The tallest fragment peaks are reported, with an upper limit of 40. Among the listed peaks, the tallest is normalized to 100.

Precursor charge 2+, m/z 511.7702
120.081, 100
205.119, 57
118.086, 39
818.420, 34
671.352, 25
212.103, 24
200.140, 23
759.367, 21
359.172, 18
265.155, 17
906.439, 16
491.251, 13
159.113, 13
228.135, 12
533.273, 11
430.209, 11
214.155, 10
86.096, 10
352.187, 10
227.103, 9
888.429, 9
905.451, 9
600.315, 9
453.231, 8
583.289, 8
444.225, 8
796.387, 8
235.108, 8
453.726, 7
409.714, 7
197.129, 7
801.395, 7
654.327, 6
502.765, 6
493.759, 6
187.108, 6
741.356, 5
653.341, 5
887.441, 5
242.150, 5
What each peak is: 118.086 = y1; 205.119 = y2; 352.187 = y3; 242.150 = b2; 600.315 = b5; 671.352 = b6; 818.420 = b7; 905.451 = b8; 187.108 = y2-H2O; 583.289 = b5-NH3; 653.341 = b6-H2O; 654.327 = b6-NH3; 801.395 = b7-NH3; 887.441 = b8-H2O; 888.429 = b8-NH3; 214.155 = a2; 502.765 = parent-H2O++; 212.103 = int(PN); 235.108 = int(FS); 359.172 = int(PNF); 430.209 = int(PNFA); 86.096 = Imm-L/I; 120.081 = Imm-F
Proposed sequence: QLPNFAFSV, very high
Chemical formula: C49H71N11O13
Monoisotopic mass: 1021.5233 Da
Precursor mass error: +2.5 ppm
Protein match: Ribosome quality control complex subunit TCF25 (TCF25, Q9BQ70)
Location: 414-422
Probable second peptide in the scan: NIFGTPEFV [z=2] - 228.135 = b2; 265.155 = y2; 491.251 = y4; 533.273 = b5; 759.367 = b7; 796.387 = y7; 906.439 = b8

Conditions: Origin (species): Homo sapiens. Conditions of this sample: run type: fraction series; strain: SK-N-MC expressing HLA-A*02:01; material: cells; health: Ewing sarcoma; treatment: interferon gamma; dose: 100 IU/mL; time: 24 h; extract: HLA class I peptides (bb7.2 immunoprecipitation); fraction: 1. Data were acquired on peptides that had not been treated with a protease. Note that the data were acquired on Orbitrap Fusion with HCD fragmentation.